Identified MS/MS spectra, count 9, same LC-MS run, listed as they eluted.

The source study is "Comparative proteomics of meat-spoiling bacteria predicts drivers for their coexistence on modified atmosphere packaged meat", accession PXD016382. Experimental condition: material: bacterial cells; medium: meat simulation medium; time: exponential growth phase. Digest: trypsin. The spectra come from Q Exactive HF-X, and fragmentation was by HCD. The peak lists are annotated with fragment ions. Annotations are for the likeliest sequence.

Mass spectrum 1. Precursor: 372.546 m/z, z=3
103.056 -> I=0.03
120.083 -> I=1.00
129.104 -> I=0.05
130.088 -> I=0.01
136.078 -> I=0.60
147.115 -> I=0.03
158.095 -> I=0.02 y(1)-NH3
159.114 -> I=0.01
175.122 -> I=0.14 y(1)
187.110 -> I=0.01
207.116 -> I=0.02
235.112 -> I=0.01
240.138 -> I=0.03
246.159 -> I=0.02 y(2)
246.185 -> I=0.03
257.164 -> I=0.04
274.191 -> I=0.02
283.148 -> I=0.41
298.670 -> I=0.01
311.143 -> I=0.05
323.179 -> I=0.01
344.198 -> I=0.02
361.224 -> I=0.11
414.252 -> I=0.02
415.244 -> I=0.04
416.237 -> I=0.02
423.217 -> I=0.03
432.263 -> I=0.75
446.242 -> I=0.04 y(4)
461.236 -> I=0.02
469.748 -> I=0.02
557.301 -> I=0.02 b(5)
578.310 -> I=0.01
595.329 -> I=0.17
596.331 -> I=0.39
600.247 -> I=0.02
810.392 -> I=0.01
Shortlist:
* KADELIAEAR, 0.90
Elemental formula: C47H82N14O17
Bond coverage: 4 of 9
Neutral mass: 1114.616 Da
Order not fixed by the main ion series: K1-L5, A7-E8

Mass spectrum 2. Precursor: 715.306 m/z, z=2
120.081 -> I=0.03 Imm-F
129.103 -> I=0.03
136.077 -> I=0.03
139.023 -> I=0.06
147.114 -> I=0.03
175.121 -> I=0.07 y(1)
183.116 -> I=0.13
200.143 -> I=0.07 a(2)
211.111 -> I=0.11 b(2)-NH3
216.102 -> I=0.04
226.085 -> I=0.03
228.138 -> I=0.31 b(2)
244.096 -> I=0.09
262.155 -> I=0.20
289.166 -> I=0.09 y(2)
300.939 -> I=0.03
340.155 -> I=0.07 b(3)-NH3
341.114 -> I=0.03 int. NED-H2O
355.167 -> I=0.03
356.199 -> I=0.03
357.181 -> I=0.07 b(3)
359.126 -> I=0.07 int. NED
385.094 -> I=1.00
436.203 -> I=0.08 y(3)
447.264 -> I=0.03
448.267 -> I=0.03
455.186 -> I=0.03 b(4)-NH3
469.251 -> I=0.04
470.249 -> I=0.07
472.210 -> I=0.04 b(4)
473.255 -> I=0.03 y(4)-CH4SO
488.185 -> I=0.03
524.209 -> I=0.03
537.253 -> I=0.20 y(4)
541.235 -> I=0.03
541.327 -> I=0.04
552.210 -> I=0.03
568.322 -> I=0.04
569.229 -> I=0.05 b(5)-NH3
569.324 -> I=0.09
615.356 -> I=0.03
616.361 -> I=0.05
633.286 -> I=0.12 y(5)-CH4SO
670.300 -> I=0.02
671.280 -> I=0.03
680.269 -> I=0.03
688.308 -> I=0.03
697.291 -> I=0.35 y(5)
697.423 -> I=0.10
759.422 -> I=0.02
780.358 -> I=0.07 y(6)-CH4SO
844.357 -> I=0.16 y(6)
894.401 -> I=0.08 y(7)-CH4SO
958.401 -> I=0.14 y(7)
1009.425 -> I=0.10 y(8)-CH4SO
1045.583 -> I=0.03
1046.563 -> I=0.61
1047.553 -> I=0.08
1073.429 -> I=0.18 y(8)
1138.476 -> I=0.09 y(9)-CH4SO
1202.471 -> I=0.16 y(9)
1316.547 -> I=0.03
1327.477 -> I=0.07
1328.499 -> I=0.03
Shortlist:
* LNEDNFC[+57.0215]TM[+15.9949]NR, 0.99
Elemental formula: C56H88N18O22S2
Bond coverage: 9 of 10
Neutral mass: 1428.597 Da
Order not fixed by the main ion series: L1-N2

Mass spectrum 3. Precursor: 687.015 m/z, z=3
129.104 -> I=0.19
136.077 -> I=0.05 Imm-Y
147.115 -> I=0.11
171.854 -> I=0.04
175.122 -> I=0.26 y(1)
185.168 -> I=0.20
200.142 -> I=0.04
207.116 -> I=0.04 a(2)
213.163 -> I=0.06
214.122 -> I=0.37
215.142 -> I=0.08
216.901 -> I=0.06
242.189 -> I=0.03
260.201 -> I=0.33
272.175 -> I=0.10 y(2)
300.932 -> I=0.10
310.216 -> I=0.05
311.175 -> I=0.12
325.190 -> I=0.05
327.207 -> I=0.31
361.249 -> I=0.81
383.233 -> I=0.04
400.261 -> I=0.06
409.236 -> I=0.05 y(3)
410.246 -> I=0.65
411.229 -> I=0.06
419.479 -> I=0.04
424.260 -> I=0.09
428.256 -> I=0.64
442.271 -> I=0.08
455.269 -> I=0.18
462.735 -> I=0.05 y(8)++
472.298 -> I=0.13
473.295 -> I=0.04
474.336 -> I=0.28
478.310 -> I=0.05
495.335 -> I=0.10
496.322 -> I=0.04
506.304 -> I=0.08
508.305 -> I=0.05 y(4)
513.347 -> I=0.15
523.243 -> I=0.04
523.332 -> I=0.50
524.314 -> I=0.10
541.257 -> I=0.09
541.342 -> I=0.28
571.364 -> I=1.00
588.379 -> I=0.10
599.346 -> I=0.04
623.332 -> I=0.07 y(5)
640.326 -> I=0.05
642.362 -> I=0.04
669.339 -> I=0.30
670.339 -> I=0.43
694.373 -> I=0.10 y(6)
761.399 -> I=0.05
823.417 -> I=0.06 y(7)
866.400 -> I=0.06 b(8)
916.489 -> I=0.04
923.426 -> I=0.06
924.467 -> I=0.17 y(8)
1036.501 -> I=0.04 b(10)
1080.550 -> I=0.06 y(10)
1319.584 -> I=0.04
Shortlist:
* AYKEDTSALGVTEADVHPR, 0.90
Elemental formula: C88H139N25O32
Bond coverage: 11 of 18
Neutral mass: 2058.023 Da
Order not fixed by the main ion series: A1-A8

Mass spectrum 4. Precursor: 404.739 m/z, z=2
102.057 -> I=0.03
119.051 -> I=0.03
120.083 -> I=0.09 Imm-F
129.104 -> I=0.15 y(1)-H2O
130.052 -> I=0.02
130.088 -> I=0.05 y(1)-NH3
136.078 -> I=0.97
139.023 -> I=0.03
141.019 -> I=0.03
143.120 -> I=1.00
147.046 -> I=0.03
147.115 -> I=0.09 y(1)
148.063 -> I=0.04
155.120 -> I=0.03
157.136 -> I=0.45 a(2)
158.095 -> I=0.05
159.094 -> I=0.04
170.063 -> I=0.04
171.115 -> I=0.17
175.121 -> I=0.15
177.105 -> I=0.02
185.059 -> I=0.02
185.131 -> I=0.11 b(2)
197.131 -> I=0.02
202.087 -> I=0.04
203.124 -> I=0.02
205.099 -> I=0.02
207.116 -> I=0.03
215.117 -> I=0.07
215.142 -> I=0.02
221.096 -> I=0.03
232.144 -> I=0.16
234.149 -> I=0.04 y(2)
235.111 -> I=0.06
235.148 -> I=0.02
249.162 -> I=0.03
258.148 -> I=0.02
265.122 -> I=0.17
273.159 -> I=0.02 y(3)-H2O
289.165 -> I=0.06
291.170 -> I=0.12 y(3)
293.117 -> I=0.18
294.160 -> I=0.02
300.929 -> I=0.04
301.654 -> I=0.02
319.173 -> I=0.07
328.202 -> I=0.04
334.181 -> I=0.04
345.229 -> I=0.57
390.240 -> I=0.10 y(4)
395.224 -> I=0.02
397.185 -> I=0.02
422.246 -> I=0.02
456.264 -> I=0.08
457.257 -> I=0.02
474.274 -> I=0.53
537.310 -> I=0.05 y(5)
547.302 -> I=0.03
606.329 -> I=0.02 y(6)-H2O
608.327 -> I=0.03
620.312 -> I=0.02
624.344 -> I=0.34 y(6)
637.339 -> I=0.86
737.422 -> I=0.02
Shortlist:
* ALSFVGSK, 0.85
* AISFVGSK, 0.15
I/L variants: identical fragment masses.
Elemental formula: C37H61N9O11
Bond coverage: 6 of 7
Neutral mass: 807.463 Da
Order not fixed by the main ion series: A1-L2

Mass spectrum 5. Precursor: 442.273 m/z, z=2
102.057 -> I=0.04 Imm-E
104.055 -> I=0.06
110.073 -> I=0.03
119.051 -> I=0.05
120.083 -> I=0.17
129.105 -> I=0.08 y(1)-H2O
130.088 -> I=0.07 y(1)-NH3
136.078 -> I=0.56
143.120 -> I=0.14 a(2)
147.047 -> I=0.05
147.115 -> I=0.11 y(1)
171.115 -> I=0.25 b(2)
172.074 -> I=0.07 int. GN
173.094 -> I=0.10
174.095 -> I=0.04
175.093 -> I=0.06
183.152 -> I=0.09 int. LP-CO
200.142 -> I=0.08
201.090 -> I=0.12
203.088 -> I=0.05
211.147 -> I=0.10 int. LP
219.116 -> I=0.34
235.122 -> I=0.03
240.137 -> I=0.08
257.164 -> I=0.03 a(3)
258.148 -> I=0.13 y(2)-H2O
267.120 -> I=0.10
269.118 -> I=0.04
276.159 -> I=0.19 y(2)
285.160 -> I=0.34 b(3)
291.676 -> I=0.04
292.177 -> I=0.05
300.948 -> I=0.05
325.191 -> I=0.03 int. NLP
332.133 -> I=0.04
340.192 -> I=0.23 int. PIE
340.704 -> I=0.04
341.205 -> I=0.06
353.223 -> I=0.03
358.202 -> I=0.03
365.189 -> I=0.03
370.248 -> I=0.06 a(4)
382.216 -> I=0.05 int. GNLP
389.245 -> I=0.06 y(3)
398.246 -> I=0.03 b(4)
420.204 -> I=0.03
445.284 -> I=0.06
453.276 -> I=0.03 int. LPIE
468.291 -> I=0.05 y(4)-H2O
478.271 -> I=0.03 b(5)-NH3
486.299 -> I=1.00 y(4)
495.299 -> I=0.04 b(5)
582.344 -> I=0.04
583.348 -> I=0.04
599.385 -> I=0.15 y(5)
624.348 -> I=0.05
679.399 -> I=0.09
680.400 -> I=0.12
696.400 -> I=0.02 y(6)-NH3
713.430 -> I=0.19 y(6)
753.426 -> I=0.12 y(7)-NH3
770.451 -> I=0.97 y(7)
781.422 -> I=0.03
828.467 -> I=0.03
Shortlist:
* IGNLPIEK, 0.99
Elemental formula: C40H70N10O12
Bond coverage: 7 of 7
Neutral mass: 882.531 Da
Order not fixed by the main ion series: none

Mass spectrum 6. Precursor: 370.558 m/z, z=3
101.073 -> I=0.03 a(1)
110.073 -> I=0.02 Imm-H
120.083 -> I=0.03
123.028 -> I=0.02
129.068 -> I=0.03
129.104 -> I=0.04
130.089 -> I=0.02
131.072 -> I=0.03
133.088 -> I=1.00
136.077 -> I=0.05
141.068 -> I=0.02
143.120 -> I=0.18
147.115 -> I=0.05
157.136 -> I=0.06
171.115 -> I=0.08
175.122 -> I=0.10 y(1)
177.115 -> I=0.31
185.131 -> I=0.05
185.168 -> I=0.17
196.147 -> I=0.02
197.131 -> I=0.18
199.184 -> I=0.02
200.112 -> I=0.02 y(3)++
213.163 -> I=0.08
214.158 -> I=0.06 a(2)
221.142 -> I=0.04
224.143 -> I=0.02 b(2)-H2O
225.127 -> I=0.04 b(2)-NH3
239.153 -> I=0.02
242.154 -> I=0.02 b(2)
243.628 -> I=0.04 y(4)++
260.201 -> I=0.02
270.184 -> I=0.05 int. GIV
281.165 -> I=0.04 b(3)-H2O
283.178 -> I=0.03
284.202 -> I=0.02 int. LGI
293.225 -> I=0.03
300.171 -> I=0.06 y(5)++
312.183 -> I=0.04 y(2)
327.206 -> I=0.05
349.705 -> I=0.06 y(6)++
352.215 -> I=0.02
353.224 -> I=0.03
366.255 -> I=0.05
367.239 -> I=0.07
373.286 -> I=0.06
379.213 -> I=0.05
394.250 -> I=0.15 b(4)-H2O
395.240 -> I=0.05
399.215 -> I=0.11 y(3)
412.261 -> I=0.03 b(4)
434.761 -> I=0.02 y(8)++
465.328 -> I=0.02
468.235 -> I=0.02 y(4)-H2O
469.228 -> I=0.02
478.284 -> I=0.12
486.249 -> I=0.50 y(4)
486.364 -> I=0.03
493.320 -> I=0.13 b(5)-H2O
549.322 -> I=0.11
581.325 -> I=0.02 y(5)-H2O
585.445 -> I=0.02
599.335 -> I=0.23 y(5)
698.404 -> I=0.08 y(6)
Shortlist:
* QLGIVLSSHR, 0.99
Elemental formula: C48H84N16O14
Bond coverage: 7 of 9
Neutral mass: 1108.652 Da
Order not fixed by the main ion series: Q1-L2, G3-I4

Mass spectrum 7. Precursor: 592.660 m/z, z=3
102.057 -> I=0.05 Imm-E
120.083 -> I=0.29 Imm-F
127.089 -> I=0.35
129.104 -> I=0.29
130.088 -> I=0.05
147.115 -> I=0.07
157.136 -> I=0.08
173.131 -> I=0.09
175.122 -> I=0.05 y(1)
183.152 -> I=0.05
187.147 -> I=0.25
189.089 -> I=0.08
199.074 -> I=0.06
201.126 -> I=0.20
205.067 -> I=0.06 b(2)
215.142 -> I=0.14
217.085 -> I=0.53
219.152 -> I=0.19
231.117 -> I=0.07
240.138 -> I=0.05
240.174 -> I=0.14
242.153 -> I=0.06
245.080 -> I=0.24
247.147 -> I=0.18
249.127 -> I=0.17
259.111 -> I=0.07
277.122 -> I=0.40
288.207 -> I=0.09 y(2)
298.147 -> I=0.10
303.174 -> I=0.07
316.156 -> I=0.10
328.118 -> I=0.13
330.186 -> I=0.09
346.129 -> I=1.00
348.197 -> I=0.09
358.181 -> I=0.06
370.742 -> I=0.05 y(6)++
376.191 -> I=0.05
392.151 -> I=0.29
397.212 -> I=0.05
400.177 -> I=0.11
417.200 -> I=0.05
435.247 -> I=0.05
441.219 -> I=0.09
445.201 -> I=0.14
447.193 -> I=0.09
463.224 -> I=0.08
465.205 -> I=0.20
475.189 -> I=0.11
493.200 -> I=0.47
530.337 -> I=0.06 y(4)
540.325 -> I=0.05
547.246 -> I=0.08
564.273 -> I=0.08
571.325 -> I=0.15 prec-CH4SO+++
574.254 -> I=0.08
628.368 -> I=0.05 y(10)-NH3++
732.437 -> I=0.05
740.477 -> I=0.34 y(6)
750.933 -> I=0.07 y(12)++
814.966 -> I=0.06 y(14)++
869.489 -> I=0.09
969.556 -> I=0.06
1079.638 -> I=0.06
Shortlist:
* M[+15.9949]GADLQFEKPILELR, 0.90
Elemental formula: C79H130N20O24S
Bond coverage: 7 of 14
Neutral mass: 1774.958 Da
Order not fixed by the main ion series: D4-K9, P10-I11, L12-E13

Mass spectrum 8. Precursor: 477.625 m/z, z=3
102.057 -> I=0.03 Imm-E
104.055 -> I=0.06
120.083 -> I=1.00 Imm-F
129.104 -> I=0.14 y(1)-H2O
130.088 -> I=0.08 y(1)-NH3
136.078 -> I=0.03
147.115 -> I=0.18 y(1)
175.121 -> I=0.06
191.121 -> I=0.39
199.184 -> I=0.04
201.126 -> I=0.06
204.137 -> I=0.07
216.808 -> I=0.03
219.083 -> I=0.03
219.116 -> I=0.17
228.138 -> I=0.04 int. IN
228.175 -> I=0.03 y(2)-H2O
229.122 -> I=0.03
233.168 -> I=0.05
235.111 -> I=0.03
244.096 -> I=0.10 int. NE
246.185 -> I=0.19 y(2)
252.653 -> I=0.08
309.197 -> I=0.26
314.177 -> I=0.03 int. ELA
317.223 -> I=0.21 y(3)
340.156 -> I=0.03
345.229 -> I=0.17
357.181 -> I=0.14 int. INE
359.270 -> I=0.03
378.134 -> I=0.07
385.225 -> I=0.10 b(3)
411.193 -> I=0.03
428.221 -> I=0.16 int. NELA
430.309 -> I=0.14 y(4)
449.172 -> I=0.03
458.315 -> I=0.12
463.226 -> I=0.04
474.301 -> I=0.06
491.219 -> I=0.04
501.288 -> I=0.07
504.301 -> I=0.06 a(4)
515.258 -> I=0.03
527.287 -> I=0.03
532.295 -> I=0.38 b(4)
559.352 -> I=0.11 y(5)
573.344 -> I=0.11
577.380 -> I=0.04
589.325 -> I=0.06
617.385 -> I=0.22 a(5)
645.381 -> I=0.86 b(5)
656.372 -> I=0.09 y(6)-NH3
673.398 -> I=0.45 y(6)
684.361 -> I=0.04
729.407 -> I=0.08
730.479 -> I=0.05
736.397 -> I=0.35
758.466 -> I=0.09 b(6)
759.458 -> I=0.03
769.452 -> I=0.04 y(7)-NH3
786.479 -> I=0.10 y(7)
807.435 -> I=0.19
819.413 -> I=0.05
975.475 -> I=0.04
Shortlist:
* LRDFLINELAVK, 0.99
Elemental formula: C66H111N17O18
Bond coverage: 9 of 11
Neutral mass: 1429.853 Da
Order not fixed by the main ion series: L1-D3

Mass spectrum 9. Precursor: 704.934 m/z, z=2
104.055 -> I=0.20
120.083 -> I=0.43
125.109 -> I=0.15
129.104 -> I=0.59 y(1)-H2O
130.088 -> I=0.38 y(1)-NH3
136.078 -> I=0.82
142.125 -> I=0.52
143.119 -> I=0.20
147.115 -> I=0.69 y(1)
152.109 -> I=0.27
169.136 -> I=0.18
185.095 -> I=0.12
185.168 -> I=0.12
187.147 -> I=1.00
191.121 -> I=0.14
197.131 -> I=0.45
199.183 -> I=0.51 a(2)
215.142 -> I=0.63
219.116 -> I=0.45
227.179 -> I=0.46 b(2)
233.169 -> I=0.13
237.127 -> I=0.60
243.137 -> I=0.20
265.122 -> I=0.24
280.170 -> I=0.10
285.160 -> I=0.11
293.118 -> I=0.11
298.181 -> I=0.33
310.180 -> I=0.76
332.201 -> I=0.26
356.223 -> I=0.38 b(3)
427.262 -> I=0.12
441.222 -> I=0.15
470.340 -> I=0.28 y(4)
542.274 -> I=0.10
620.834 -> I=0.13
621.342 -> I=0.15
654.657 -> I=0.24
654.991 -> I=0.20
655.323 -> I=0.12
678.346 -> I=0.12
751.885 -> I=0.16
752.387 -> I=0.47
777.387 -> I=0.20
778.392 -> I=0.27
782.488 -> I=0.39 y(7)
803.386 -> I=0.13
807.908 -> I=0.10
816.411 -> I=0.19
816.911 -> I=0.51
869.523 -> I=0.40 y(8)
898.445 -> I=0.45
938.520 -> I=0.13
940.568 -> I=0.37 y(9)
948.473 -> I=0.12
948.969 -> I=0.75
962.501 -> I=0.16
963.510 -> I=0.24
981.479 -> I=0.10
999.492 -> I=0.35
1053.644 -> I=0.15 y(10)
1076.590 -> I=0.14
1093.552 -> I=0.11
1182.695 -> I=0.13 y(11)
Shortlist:
* LLELASPSQPLLK, 0.99
Elemental formula: C65H113N15O19
Bond coverage: 7 of 12
Neutral mass: 1407.853 Da
Order not fixed by the main ion series: P7-Q9, P10-L12